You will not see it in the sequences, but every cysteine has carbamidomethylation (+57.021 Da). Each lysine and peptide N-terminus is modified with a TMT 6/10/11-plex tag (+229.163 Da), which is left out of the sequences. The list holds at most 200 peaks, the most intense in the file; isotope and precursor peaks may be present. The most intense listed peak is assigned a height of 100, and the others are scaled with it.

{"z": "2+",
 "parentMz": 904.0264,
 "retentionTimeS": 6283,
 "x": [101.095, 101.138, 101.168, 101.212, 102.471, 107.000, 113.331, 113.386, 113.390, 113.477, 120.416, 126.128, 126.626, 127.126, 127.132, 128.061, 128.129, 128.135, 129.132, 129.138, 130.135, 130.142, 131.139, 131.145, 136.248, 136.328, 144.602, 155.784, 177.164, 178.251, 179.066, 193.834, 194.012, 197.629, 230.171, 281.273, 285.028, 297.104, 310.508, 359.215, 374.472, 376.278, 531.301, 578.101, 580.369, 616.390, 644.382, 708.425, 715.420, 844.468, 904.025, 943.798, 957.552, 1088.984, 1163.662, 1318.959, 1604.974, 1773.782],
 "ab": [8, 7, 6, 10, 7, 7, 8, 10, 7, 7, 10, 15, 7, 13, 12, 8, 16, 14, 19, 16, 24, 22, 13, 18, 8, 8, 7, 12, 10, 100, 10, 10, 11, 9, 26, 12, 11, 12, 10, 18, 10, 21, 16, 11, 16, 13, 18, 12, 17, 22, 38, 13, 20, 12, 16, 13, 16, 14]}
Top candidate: EATIAELAAQGFK (confidence 0.99)
Modified residues: only the fixed ones
Chemical formula: C76[13C]8H137N17[15N]2O24
Precursor mass error: +5.0 ppm
Intensity explained: 51%
Bonds covered: 9 of 12
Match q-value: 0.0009
From protein: ABC transporter substrate-binding protein (Dhaf_4553, B8FWQ6)
Neutral mass: 1806.038 Da
Order not shown by the fragments: A2-T3, G11-F12
Labelled peaks: 126.128 tag reporter, 127.126 tag reporter, 127.132 tag reporter, 128.129 tag reporter, 128.135 tag reporter, 129.132 tag reporter, 129.138 tag reporter, 130.135 tag reporter, 130.142 tag reporter, 131.139 tag reporter, 131.145 tag reporter, 230.171 whole tag, 359.215 b1, 376.278 y1, 531.301 b3, 580.369 y3, 616.390 a4, 644.382 b4, 708.425 y4, 715.420 b5, 844.468 b6, 904.025 precursor^2, 957.552 b7, 1163.662 y9

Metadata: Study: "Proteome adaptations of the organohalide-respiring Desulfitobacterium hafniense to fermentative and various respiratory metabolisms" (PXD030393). The sample was sourced from Desulfitobacterium hafniense DCB-2. Conditions of this sample: strain: DCB-2; material: cells; extract: OFF-Gel peptide fraction; fraction: 03. Digestion enzyme: trypsin. How were the spectra acquired? On Orbitrap Fusion Lumos, using HCD.